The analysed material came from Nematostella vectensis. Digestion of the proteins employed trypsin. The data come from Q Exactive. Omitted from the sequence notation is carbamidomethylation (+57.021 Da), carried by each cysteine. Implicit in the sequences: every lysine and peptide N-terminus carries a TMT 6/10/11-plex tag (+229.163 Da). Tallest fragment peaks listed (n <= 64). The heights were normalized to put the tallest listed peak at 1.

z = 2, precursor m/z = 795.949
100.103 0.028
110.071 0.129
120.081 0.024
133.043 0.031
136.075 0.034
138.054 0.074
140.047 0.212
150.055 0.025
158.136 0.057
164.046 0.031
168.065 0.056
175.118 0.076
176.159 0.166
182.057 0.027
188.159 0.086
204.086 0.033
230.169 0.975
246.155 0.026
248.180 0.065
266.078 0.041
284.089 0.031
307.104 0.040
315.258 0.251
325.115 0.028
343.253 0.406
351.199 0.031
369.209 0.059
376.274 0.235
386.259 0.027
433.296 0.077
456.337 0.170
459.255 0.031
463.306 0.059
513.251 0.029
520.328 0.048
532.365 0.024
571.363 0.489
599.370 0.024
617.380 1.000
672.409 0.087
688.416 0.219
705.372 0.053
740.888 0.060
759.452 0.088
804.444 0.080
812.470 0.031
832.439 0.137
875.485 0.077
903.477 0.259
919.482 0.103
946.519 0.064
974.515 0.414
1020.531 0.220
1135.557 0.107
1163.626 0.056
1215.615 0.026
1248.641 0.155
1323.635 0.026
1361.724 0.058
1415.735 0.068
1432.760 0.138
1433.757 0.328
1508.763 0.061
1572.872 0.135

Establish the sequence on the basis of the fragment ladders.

Since the precursor at m/z 795.949 has charge 2+, its neutral mass is 1589.883 Da.

In the y series, reading runs from the C-terminus and begins at water plus a proton (19.018):
y1 376.274: +357.256 = K(+229.16)
y2 463.306: +87.032 = S
y3 520.328: +57.022 = G
y4 617.380: +97.052 = P
y5 688.416: +71.036 = A
y6 759.452: +71.036 = A
y7 919.482: +160.030 = C(+57.02)
y8 1020.531: +101.049 = T
y9 1135.557: +115.026 = D
y10 1248.641: +113.084 = L/I
End of the y ladder to MH+: 342.25 = L/I with the terminal +229.16

We read the b series from the N-terminus, starting from a proton (1.007):
b1 343.253: +342.246 = L/I with the terminal +229.16
b2 456.337: +113.084 = L/I
b3 571.363: +115.026 = D
b4 672.409: +101.046 = T
b5 832.439: +160.030 = C(+57.02)
b6 903.477: +71.038 = A
b7 974.515: +71.038 = A
b? 1215.615: +241.100 = an open gap
Going from the last b ion to the whole peptide (MH+ minus water): 357.27 = K(+229.16)

We match the spectrum to ILDTCAAPGSK, calculated mass 1589.885 Da. The steps do not tell L from I, so the letters chosen there are not shown by the ladders.

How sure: firm
Peak labels: 133.043 [Imm-C(cam)] | 230.169 [tag ion] | 315.258 [a1+] | 343.253 [b1+] | 376.274 [y1+] | 456.337 [b2+] | 463.306 [y2+] | 520.328 [y3+] | 571.363 [b3+] | 599.370 [y4-H2O+] | 617.380 [y4+] | 672.409 [b4+] | 688.416 [y5+] | 759.452 [y6+] | 804.444 [a5+] | 832.439 [b5+] | 875.485 [a6+] | 903.477 [b6+] | 919.482 [y7+] | 946.519 [a7+] | 974.515 [b7+] | 1020.531 [y8+] | 1135.557 [y9+] | 1215.615 [b10+] | 1248.641 [y10+]